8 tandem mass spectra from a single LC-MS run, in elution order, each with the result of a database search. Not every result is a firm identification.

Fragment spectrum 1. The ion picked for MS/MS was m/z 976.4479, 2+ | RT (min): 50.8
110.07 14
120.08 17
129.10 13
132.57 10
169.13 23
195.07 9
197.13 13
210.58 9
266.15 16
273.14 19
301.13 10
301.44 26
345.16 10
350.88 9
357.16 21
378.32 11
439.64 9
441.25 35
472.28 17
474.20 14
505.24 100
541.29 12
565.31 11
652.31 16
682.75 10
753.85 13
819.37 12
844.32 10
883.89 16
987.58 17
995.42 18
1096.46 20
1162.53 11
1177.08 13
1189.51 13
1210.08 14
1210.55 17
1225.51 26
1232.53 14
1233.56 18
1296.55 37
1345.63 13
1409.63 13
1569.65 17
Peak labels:
* 505.24 = y5
* 652.31 = y6
* 995.42 = y9
* 1096.46 = y10
* 1225.51 = y11
* 1296.55 = y12
* 1409.63 = y13
* 1569.65 = y14
* 129.10 = y1-18
* 266.15 = b3-18
* 345.16 = int C(+57.02)LA
* 357.16 = int PVC(+57.02)
* 474.20 = int C(+57.02)LAE
* 120.08 = imm F
Top candidate: VSPVC(+57.02)LAETNDNFP(+15.99)GGMK
Confidence in the match: 55%
Could also be: VSPVC(+57.02)LAETNDNFPGGM(+15.99)K 35%

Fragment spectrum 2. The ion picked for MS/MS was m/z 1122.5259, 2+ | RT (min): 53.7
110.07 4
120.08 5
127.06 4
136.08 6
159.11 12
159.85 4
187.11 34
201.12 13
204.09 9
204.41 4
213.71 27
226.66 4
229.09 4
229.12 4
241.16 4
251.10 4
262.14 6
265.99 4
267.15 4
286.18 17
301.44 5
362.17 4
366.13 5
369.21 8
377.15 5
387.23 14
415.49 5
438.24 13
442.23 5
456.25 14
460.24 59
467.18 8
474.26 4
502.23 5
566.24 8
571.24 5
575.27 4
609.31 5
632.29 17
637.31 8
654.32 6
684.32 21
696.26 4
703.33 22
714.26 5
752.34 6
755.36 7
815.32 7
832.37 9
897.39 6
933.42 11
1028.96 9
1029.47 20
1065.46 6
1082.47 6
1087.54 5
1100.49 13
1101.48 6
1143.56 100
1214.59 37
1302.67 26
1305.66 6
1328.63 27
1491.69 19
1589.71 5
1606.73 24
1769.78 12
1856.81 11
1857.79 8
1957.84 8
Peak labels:
* 262.14 = y2
* 460.24 = y4
* 575.27 = y5
* 632.29 = y6
* 703.33 = y7
* 832.37 = y8
* 933.42 = y9
* 1143.56 = y11
* 1214.59 = y12
* 1328.63 = y13
* 1491.69 = y14
* 1606.73 = y15
* 1769.78 = y16
* 1856.81 = y17
* 1957.84 = y18
* 1028.96 = y19^2
* 187.11 = b2
* 286.18 = b3
* 387.23 = b4
* 474.26 = b5
* 637.31 = b6
* 752.34 = b7
* 1029.47 = b9
* 1100.49 = b10
* 442.23 = y4-18
* 1589.71 = y15-17
* 369.21 = b4-18
* 456.25 = b5-18
* 897.39 = b8-18
* 1082.47 = b10-18
* 159.11 = a2
* 201.12 = int VT
* 251.10 = int SY
* 366.13 = int SYD
* 467.18 = int TSYD
* 136.08 = imm Y
Top candidate: SVVTSYDYNAPLTEAGDPTDK picked at isotope +1
Confidence in the match: 99%
Could also be: none in contention
Modifications: none
Protein: Beta-galactosidase-1-like protein precursor (glb1l, F1QXE8)
Species: Danio rerio

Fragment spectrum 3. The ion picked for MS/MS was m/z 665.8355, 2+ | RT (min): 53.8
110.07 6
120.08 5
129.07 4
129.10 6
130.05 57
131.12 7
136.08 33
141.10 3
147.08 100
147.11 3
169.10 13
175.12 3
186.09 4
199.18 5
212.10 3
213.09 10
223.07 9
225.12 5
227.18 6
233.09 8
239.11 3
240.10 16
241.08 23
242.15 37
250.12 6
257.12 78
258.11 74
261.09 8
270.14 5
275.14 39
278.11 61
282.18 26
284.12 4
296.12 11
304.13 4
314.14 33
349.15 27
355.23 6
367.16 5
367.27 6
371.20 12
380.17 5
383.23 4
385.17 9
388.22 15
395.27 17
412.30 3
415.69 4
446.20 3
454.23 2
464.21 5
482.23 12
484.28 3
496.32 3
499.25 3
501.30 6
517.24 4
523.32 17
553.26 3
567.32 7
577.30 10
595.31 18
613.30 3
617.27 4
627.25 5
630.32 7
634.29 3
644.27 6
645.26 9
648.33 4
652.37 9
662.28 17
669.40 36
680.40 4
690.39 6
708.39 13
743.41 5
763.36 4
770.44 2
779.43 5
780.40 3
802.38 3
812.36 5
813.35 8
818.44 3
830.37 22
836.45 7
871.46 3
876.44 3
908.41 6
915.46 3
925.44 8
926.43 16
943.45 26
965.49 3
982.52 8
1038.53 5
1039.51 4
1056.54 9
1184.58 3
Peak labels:
* 147.08 = y1
* 275.14 = y2
* 388.22 = y3
* 501.30 = y4
* 669.40 = y6
* 770.44 = y7
* 982.52 = y9
* 278.11 = b2
* 349.15 = b3
* 446.20 = b4
* 662.28 = b6
* 830.37 = b8
* 943.45 = b9
* 1056.54 = b10
* 129.07 = y1-18
* 130.05 = y1-17
* 257.12 = y2-18
* 258.11 = y2-17
* 371.20 = y3-17
* 484.28 = y4-17
* 652.37 = y6-17
* 965.49 = y9-17
* 261.09 = b2-17
* 644.27 = b6-18
* 645.26 = b6-17
* 812.36 = b8-18
* 813.35 = b8-17
* 925.44 = b9-18
* 926.43 = b9-17
* 1038.53 = b10-18
* 1039.51 = b10-17
* 250.12 = a2
* 634.29 = a6
* 802.38 = a8
* 915.46 = a9
* 141.10 = int AP-28
* 169.10 = int AP
* 186.09 = int NA
* 199.18 = int LL-28
* 213.09 = int PD
* 227.18 = int LL
* 242.15 = int LQ
* 270.14 = int TPA
* 282.18 = int PAL
* 284.12 = int APD
* 296.12 = int PDT-18
* 314.14 = int PDT
* 355.23 = int LLQ
* 383.23 = int TPAL
* 385.17 = int APDT
* 395.27 = int PALL
* 523.32 = int PALLQ
* 595.31 = int PDTPAL
* 136.08 = imm Y
Top candidate: YNAPDTPALLQQ
Confidence in the match: 99%
Could also be: none in contention
Modifications: none
Protein: chymotrypsin (ctrb.1, Q7SX97)
Species: Danio rerio

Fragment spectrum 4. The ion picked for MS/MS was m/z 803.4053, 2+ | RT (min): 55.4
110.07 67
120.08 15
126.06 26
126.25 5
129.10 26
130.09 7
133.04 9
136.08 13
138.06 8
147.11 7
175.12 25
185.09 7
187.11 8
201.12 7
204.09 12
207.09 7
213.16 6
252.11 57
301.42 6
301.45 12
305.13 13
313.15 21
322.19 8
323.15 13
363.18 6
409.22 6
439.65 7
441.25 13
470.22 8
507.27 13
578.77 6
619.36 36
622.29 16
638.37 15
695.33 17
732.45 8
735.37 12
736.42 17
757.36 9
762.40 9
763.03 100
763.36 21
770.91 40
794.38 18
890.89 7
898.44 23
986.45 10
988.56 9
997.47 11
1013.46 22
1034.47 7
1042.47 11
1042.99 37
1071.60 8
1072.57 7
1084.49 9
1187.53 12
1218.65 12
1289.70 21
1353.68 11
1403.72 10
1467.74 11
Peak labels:
* 175.12 = y1
* 322.19 = y2
* 409.22 = y3
* 619.36 = y5
* 732.45 = y6
* 988.56 = y8
* 1467.74 = y12
* 252.11 = b2
* 323.15 = b3
* 470.22 = b4
* 986.45 = b8
* 1071.60 = y9-64
* 1289.70 = y11-64
* 305.13 = b3-18
* 770.91 = precursor-64^2
* 110.07 = imm H
* 120.08 = imm F
Top candidate: HNAFM(+15.99)QQLPLSFR picked at isotope +1
Confidence in the match: 99%
Could also be: none in contention
Modifications: oxidation on M5
Protein: UPF0462 protein C4orf33 homolog (zgc:77739, Q6P2T7)
Species: Danio rerio

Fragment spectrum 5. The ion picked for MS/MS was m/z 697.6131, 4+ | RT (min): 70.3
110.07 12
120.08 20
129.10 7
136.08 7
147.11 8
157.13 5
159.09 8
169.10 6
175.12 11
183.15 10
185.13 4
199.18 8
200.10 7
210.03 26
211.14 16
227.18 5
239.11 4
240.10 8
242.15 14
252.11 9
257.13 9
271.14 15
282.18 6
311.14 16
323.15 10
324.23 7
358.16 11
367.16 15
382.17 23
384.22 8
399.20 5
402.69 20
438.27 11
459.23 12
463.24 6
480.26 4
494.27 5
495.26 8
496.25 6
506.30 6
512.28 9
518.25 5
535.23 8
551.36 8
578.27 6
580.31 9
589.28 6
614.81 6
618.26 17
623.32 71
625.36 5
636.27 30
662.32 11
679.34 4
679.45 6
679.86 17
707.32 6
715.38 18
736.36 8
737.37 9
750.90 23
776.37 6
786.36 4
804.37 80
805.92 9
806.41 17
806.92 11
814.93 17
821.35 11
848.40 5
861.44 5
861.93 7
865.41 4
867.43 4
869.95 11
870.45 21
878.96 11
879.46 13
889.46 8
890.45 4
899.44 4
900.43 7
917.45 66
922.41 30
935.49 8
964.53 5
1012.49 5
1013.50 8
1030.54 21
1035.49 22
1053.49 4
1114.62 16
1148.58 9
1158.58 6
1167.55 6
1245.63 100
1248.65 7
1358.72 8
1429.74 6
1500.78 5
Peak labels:
* 175.12 = y1
* 463.24 = y3
* 578.27 = y4
* 707.32 = y5
* 821.35 = y6
* 922.41 = y7
* 1035.49 = y8
* 518.25 = y8^2
* 1148.58 = y9
* 1245.63 = y10
* 623.32 = y10^2
* 1358.72 = y11
* 679.86 = y11^2
* 1429.74 = y12
* 715.38 = y12^2
* 1500.78 = y13
* 750.90 = y13^2
* 814.93 = y14^2
* 878.96 = y15^2
* 935.49 = y16^2
* 252.11 = b2
* 323.15 = b3
* 535.23 = b5
* 636.27 = b6
* 367.16 = b7^2
* 804.37 = b8
* 402.69 = b8^2
* 917.45 = b9
* 459.23 = b9^2
* 1030.54 = b10
* 1158.58 = b11
* 679.34 = b13^2
* 614.81 = y10-17^2
* 805.92 = y14-18^2
* 806.41 = y14-17^2
* 869.95 = y15-18^2
* 870.45 = y15-17^2
* 618.26 = b6-18
* 358.16 = b7-18^2
* 786.36 = b8-18
* 899.44 = b9-18
* 900.43 = b9-17
* 1013.50 = b10-17
* 776.37 = a8
* 157.13 = int AL-28
* 169.10 = int AP
* 183.15 = int LP-28
* 185.13 = int AL
* 199.18 = int LL-28
* 200.10 = int QA
* 211.14 = int LP
* 227.18 = int LL
* 242.15 = int LQ
* 257.13 = int QQ
* 271.14 = int QAA
* 282.18 = int PAL
* 324.23 = int LPL
* 384.22 = int QAAL
* 399.20 = int QQAA
* 110.07 = imm H
* 879.46 = y15^2 iso1
Top candidate: HNAPDTPALLQQAALPLLTNEDC(+57.02)KR picked at isotope +1
Confidence in the match: 99%
Could also be: none in contention
Modifications: carbamidomethylation on C23
Protein: chymotrypsin (ctrb.2, Q1JPZ1)
Species: Danio rerio

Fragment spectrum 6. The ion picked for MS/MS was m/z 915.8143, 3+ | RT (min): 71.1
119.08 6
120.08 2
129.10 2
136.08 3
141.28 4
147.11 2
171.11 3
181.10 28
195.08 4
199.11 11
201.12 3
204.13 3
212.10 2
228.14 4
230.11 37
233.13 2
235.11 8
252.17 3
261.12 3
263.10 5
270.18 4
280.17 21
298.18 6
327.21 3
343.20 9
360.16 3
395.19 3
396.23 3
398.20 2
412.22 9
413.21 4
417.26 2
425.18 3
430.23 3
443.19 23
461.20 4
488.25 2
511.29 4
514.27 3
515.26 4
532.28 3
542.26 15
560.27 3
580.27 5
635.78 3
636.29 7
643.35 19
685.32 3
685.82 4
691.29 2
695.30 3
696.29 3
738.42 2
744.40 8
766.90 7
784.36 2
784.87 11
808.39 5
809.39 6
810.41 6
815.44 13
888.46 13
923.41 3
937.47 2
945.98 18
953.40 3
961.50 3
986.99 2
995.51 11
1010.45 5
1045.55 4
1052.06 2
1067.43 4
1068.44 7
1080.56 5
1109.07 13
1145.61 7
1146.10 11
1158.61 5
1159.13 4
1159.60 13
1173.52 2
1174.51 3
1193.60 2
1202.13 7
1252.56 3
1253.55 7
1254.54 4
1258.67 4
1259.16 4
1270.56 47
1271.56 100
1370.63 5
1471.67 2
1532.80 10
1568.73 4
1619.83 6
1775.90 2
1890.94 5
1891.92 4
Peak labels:
* 147.11 = y1
* 417.26 = y3
* 744.40 = y6
* 815.44 = y7
* 1045.55 = y9
* 1159.60 = y10
* 1532.80 = y13
* 766.90 = y13^2
* 1619.83 = y14
* 810.41 = y14^2
* 888.46 = y16^2
* 1890.94 = y17
* 945.98 = y17^2
* 995.51 = y18^2
* 1052.06 = y19^2
* 1080.56 = y20^2
* 1109.07 = y21^2
* 1158.61 = y22^2
* 1202.13 = y23^2
* 1258.67 = y24^2
* 230.11 = b2
* 343.20 = b3
* 430.23 = b4
* 129.10 = y1-18
* 937.47 = y17-17^2
* 986.99 = y18-17^2
* 212.10 = b2-18
* 412.22 = b4-18
* 413.21 = b4-17
* 511.29 = b5-18
* 738.42 = b8-18
* 228.14 = int GGL
* 270.18 = int GLV
* 327.21 = int VGGL
* 136.08 = imm Y
Top candidate: TQLSVGGLVN(+0.98)GVSPYINMVATPENRK
Confidence in the match: 99%
Could also be: none in contention
Modifications: deamidation on N10
Protein: chitinase (chia.1, Q7ZVF1)
Species: Danio rerio

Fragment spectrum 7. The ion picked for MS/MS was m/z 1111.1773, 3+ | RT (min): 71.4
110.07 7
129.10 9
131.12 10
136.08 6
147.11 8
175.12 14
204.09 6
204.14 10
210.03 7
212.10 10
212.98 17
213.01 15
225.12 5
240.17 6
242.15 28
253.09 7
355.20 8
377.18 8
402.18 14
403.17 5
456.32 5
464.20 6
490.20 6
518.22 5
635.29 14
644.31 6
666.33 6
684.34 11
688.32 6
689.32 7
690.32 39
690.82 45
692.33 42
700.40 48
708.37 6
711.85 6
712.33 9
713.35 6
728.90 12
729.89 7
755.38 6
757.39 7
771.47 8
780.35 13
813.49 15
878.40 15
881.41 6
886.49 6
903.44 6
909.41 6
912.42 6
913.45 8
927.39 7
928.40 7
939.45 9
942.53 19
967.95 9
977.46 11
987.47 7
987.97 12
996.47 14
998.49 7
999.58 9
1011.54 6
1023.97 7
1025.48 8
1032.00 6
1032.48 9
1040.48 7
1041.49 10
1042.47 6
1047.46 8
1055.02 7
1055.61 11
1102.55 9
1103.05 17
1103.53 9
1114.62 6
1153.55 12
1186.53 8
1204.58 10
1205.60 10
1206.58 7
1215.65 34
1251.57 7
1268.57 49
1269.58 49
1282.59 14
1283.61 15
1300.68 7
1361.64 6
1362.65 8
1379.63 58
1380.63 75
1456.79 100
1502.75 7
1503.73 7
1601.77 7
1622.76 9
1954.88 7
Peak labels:
* 147.11 = y1
* 204.14 = y2
* 692.33 = y6
* 878.40 = y7
* 1041.49 = y8
* 1282.59 = y11
* 1379.63 = y12
* 690.32 = y12^2
* 253.09 = b2
* 780.35 = b6
* 927.39 = b7
* 464.20 = b7^2
* 1040.48 = b8
* 1153.55 = b9
* 1268.57 = b10
* 1622.76 = b14
* 912.42 = b16^2
* 129.10 = y1-18
* 1361.64 = y12-18
* 1204.58 = b10-64
* 1251.57 = b10-17
* 967.95 = b17-17^2
* 355.20 = int PGIS
* 688.32 = int PPGSYW
* 110.07 = imm H
* 136.08 = imm Y
* 689.32 = int PPGSYW iso1
* 690.82 = y12^2 iso1
* 1269.58 = b10 iso1
* 1362.65 = y12-18 iso1
* 1380.63 = y12 iso1
Top candidate: HDQHYVM(+15.99)ILDPGISNSQPPGSYWPFDEGK picked at isotope +1
Confidence in the match: 90%
Could also be: none in contention
Modifications: oxidation on M7
Protein: Lysosomal alpha-glucosidase isoform X1 (gaa2, A0A8M3AXU8)
Species: Danio rerio

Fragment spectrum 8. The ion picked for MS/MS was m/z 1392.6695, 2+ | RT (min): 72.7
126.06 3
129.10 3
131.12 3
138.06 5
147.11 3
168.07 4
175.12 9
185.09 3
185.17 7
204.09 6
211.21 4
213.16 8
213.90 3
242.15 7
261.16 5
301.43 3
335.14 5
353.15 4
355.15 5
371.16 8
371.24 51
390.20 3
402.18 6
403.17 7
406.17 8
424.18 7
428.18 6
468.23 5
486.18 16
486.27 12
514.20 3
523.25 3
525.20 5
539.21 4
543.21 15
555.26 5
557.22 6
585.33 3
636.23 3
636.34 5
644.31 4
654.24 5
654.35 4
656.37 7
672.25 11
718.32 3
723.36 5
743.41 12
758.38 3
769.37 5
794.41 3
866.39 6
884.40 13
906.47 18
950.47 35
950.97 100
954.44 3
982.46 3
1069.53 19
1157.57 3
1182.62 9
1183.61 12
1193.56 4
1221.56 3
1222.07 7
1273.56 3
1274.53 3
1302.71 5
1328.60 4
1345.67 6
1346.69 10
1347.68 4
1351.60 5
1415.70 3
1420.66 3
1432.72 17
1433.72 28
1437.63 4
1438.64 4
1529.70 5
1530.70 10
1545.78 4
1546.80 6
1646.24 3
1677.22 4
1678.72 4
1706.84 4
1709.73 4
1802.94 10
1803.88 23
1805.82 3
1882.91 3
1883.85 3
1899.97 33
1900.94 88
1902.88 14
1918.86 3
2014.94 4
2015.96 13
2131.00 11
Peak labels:
* 175.12 = y1
* 371.24 = y3
* 486.27 = y4
* 585.33 = y5
* 656.37 = y6
* 743.41 = y7
* 906.47 = y8
* 1069.53 = y9
* 1182.62 = y10
* 1345.67 = y11
* 1432.72 = y12
* 1545.78 = y13
* 950.47 = y16^2
* 2014.94 = y17
* 1221.56 = y22^2
* 213.16 = b2
* 654.35 = b7
* 769.37 = b8
* 884.40 = b9
* 1351.60 = b13
* 1438.64 = b14
* 1415.70 = y12-17
* 1882.91 = y16-17
* 636.34 = b7-18
* 866.39 = b9-18
* 1420.66 = b14-18
* 185.17 = a2
* 468.23 = int PPC(+57.02)I
* 486.18 = int PSADD
* 555.26 = int PPC(+57.02)IS
* 718.32 = int PPC(+57.02)ISY
* 950.97 = y16^2 iso1
* 1183.61 = y10 iso1
* 1222.07 = y22^2 iso1
* 1433.72 = y12 iso1
* 1546.80 = y13 iso1
* 2015.96 = y17 iso1
Top candidate: VIEGPSADDPPC(+57.02)ISYLYYSAVDPVR picked at isotope +1
Confidence in the match: 99%
Could also be: none in contention
Modifications: carbamidomethylation on C12
Protein: ferroxidase (hephl1a, X1WD76)
Species: Danio rerio

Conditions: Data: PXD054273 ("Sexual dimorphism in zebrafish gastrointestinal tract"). Biological source: Danio rerio. Label-free proteomics of the zebrafish gastrointestinal tract to identify proteins underlying sexual dimorphism in digestion, absorption and drug metabolism. Recorded for this sample: material: gastrointestinal tract. The proteins underwent trypsin digestion. Peptides were fragmented with HCD and the spectra were recorded on Q Exactive HF.